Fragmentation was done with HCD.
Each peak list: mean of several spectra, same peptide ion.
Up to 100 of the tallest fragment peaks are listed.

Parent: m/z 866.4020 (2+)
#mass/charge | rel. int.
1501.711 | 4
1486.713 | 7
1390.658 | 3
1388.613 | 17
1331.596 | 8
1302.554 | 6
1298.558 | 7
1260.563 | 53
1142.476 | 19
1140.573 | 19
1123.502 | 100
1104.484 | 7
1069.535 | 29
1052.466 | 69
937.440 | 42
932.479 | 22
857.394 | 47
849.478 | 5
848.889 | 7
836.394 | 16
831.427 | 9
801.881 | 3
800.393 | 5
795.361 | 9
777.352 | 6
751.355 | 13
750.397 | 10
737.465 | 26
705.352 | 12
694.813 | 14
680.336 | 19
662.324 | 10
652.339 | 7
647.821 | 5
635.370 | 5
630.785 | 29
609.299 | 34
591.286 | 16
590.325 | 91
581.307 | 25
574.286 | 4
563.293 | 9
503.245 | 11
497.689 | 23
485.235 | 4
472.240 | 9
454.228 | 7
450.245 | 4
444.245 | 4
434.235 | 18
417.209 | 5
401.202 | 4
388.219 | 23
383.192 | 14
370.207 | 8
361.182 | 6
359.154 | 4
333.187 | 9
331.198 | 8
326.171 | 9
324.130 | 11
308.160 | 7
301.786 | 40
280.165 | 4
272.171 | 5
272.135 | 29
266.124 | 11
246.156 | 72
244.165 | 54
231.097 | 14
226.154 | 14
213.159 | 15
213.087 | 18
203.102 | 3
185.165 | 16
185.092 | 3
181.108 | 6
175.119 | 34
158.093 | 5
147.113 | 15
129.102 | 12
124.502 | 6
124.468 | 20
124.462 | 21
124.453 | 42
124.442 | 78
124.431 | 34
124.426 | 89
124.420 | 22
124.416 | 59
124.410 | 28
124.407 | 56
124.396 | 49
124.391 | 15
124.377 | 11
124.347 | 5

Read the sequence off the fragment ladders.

Since the precursor at m/z 866.4020 has charge 2+, its neutral mass is 1730.789 Da.

y ladder, read from the C-terminal end, beginning with water plus a proton (19.018):
y1 175.119: +156.101 = R
y3 333.187: +158.068 = a gap consistent with A + S, or G + T
y4 434.235: +101.048 = T
y(n) 590.325: +156.090 = a gap consistent with R, or G + V
y(n) 705.352: +115.027 = D
y(n) 836.394: +131.042 = M
y(n) 937.440: +101.046 = T
y(n) 1052.466: +115.026 = D
y(n) 1123.502: +71.036 = A
y(n) 1260.563: +137.061 = H
y(n) 1331.596: +71.033 = A
y(n) 1388.613: +57.017 = G
y(n) 1501.711: +113.098 = L/I
Difference between MH+ and the last y ion: 230.09 = a gap consistent with E + T

With a proton (1.007) as the starting point, the b ladder from the N-terminus reads:
b2 231.097: +230.090 = a gap consistent with E + T, or M + V
b4 401.202: +170.105 = a gap consistent with A + V, or G + L/I
b5 472.240: +71.038 = A
b6 609.299: +137.059 = H
b7 680.336: +71.037 = A
b8 795.361: +115.025 = D
b(n) 1142.476: +347.115 = residues not identified by this step
b(n) 1298.558: +156.082 = a gap consistent with R, or G + V

The steps fix {230.090}LGAHADTMD{156.082}T{158.068}R, where a mass stands for residues that they leave open. L is written for L/I.

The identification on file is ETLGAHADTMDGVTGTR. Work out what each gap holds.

ET weighs 230.090, for the gap of 230.090.
GV weighs 156.090, for the gap of 156.082.
GT weighs 158.069, for the gap of 158.068.
Its calculated mass is 1730.789 Da, and the precursor gives 1730.789.

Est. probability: 0.99
Ion assignments: 175.119 y_1, 333.187 y_3, 434.235 y_4, 590.325 y_6, 705.352 y_7, 836.394 y_8, 937.440 y_9, 1052.466 y_10, 1123.502 y_11, 1260.563 y_12, 630.785 y_12²⁺, 1331.596 y_13, 1388.613 y_14, 694.813 y_14²⁺, 1501.711 y_15, 751.355 y_15²⁺, 801.881 y_16²⁺, 231.097 b_2, 401.202 b_4, 472.240 b_5, 609.299 b_6, 680.336 b_7, 795.361 b_8, 1142.476 b_11, 1298.558 b_13, 158.093 y_1-NH3, 417.209 y_4-NH3, 213.087 b_2-H2O, 326.171 b_3-H2O, 383.192 b_4-H2O, 454.228 b_5-H2O, 591.286 b_6-H2O, 662.324 b_7-H2O, 777.352 b_8-H2O, 203.102 a_2, 444.245 a_5, 581.307 a_6, 652.339 a_7, 857.394 parent-H2O²⁺, 266.124 internal GAH, 324.130 internal HAD